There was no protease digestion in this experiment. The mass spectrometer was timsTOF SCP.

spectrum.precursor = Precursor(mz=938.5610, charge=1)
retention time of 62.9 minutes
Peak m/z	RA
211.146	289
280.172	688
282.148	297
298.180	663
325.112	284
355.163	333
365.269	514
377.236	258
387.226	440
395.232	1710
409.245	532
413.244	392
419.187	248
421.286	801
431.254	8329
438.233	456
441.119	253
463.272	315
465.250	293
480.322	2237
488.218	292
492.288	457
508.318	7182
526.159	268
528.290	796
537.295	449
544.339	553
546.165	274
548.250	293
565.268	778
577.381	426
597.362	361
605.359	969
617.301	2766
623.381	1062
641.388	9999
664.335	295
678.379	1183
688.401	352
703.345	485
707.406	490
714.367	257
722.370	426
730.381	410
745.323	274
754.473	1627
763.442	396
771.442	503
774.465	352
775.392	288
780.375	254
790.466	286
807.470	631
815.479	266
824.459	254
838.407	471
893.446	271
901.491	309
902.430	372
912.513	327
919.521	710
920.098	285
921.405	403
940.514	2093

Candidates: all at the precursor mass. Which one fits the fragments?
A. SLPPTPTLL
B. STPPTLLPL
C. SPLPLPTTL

SPLPLPTTL, labeled C.

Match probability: 0.99
Peak annotations: 211.146 int PL; 298.180 b(3)+; 395.232 b(4)+; 409.245 int PLPT; 413.244 y(4)-H2O+; 421.286 int PLPL; 431.254 y(4)+; 480.322 a(5)+; 508.318 b(5)+; 544.339 y(5)+; 623.381 y(6)-H2O+; 641.388 y(6)+; 688.401 b(7)-H2O+; 754.473 y(7)+; 807.470 b(8)+